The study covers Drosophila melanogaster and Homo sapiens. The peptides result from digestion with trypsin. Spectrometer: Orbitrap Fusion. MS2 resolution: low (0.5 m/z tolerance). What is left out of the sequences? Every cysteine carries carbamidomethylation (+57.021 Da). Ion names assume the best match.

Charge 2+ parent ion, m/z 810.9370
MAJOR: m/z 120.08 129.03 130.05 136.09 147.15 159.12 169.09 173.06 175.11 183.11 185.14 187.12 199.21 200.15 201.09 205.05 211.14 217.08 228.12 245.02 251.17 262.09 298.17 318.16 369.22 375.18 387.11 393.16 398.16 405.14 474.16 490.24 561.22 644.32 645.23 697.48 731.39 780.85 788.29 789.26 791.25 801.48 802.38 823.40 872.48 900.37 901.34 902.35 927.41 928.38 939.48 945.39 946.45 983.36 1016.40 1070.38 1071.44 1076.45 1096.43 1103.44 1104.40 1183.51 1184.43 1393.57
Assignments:
* 147.15 = y1
* 262.09 = y2
* 375.18 = y3
* 474.16 = y4
* 561.22 = y5
* 823.40 = y7
* 983.36 = y8
* 1096.43 = y9
* 1183.51 = y10
* 1393.57 = y12
* 697.48 = y12^2+
* 228.12 = b2
* 129.03 = y1-H2O
* 245.02 = y2-NH3
* 211.14 = b2-NH3
* 200.15 = a2
* 801.48 = p-H2O^2+
* 136.09 = immonium Y
* 1184.43 = y10 13C
Best match: NIPISLCYVSVIDK - 0.99
Monoisotopic mass: 1619.8593 Da
Backbone bonds with an ion: 10 of 13
Precursor neutral mass: 1619.859 Da